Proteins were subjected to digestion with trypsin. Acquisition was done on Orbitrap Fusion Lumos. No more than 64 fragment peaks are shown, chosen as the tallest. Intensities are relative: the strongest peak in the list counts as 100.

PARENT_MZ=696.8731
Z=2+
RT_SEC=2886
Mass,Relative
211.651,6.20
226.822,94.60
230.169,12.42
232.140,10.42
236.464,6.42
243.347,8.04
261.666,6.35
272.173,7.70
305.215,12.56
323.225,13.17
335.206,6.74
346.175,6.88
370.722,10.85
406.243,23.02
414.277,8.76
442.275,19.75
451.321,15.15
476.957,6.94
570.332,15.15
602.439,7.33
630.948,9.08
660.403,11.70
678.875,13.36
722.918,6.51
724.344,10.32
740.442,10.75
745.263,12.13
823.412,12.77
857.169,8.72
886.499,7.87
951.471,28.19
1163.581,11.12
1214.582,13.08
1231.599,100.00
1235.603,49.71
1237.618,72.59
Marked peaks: {"y6": 724.344, "y7": 823.412, "y8": 951.471, "b1": 442.275, "b2": 570.332, "b4": 740.442, "b4^2+": 370.722, "b5^2+": 406.243, "a1": 414.277, "intact tag": 305.215}
Peptide call: [+304.2071]-HQVAAFMER
ID confidence: high, 99%
Molecular formula: C55[13C]7H98N16[15N]2O16S; Theoretical neutral mass: 1391.7304 Da; Error: +0.9 ppm; Bonds covered: 5 of 8; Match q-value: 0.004